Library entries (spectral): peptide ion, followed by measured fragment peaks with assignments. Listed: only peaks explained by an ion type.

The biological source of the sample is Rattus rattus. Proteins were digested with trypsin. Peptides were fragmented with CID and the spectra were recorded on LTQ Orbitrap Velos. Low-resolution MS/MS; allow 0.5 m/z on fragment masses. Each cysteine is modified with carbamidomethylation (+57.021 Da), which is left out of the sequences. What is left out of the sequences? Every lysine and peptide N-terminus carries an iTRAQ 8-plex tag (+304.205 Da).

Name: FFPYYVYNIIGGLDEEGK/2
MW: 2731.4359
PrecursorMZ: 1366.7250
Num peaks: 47
424.31 173 a1
451.44 86 y1
452.41 449 b1
508.33 197 y2
571.44 365 a2
599.40 694 b2
600.44 135 b2 isotope
748.54 88 y4-H2O
766.48 464 y4
831.54 107 a4
859.69 302 b4
860.64 100 b4 isotope
881.60 209 y5
994.73 138 y6 or a5
1022.61 401 b5
1023.66 235 b5 isotope
1051.70 262 y7
1108.66 999 y8
1109.61 513 y8 isotope
1121.72 560 b6
1122.60 167 b6 isotope
1221.70 532 y9
1222.73 243 y9 isotope
1256.78 129 a7
1284.64 357 b7
1285.70 175 b7 isotope
1334.72 274 y10
1335.79 128 y10 isotope
1398.74 517 b8
1399.74 380 b8 isotope
1448.73 264 y11
1449.90 180 y11 isotope
1511.90 815 b9
1512.73 613 b9 isotope
1593.73 79 y12-H2O
1611.86 670 y12
1612.81 503 y12 isotope
1624.83 701 b10
1625.85 616 b10 isotope
1681.92 247 b11
1682.92 101 b11 isotope
1710.97 346 y13
1712.01 273 y13 isotope
1851.96 115 b13
1853.07 147 b13 isotope
1873.99 267 y14
1874.93 270 y14 isotope
Assignment confidence: 0.99

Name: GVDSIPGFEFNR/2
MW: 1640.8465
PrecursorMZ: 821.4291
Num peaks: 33
362.32 150 b1
433.42 78 a2
436.30 79 y3
461.35 148 b2
565.26 38 y4
576.38 553 b3
577.35 87 b3 isotope
645.45 158 b4-H2O
663.46 264 b4
664.45 46 b4 isotope
712.51 28 y5
748.56 123 a5
758.53 289 b5-H2O
759.57 73 b5-H2O isotope
769.48 47 y6
776.55 266 b5
777.57 64 b5 isotope
848.52 28 y7-H2O
849.49 95 y7-NH3
850.43 36 y7-NH3 isotope
866.53 999 y7
867.50 347 y7 isotope
979.62 69 y8
980.64 42 y8 isotope
1066.61 675 y9
1067.61 325 y9 isotope
1077.67 29 b8
1181.57 200 y10
1182.59 109 y10 isotope
1206.69 58 b9
1207.73 28 b9 isotope
1280.65 57 y11
1281.72 36 y11 isotope
Assignment confidence: 0.99

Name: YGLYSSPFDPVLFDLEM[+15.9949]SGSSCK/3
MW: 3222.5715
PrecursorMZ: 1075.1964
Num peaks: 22
451.41 279 y1
468.40 304 b1
611.32 245 y2
698.45 267 y3
766.17 403 b11²⁺
785.51 303 y4
801.59 704 b4
802.54 220 b4 isotope
824.49 175 y5-H2O
842.53 787 y5
843.43 220 y5 isotope
929.66 506 y6
930.61 222 y6 isotope
945.58 296 y14²⁺
975.67 394 b6
1212.00 171 y19²⁺
1219.66 410 b8
1220.63 357 b8 isotope
1334.67 999 b9
1335.63 526 b9 isotope
1530.65 470 b11
1643.79 205 b12
Assignment confidence: 0.99

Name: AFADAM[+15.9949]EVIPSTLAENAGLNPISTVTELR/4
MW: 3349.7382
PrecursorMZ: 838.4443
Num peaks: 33
376.36 44 b1
508.42 71 y9²⁺
518.30 178 y4
519.39 74 y4 isotope
523.35 39 b2
528.93 217 b7²⁺
578.44 400 b8²⁺
594.32 43 b3
599.40 39 y5-H2O
617.44 56 y5
635.12 194 b9²⁺
709.52 42 b4
718.54 60 y6
780.50 90 b5
805.54 177 y7
806.55 62 y7 isotope
843.26 82 y16²⁺
899.69 50 y17²⁺
927.60 48 b6
1015.60 210 y9
1016.60 171 y9 isotope
1026.85 101 b17²⁺
1042.43 999 y20²⁺
1056.38 205 b7
1057.54 102 b7 isotope
1098.98 102 y21²⁺
1111.96 174 b19²⁺
1129.59 93 y10
1130.69 62 y10 isotope
1155.58 158 b8
1156.62 113 b8 isotope
1268.63 351 b9
1269.65 237 b9 isotope
Assignment confidence: 0.99

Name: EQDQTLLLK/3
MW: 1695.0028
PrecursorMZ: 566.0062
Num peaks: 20
282.90 45 y2²⁺
444.88 205 b5-H2O²⁺
451.38 999 y1
452.37 128 y1 isotope
453.83 184 b5²⁺
501.36 797 b6-H2O²⁺ or y6-H2O²⁺
510.20 170 b6²⁺ or y6²⁺
623.52 406 b8²⁺
659.54 22 y3-H2O
677.51 324 y3
678.51 76 y3 isotope
790.61 30 y4
805.42 31 b4
888.50 152 b5-H2O
906.50 118 b5
907.50 42 b5 isotope
1019.57 204 b6
1020.55 77 b6 isotope
1132.60 87 b7
1133.63 34 b7 isotope
Assignment confidence: 0.99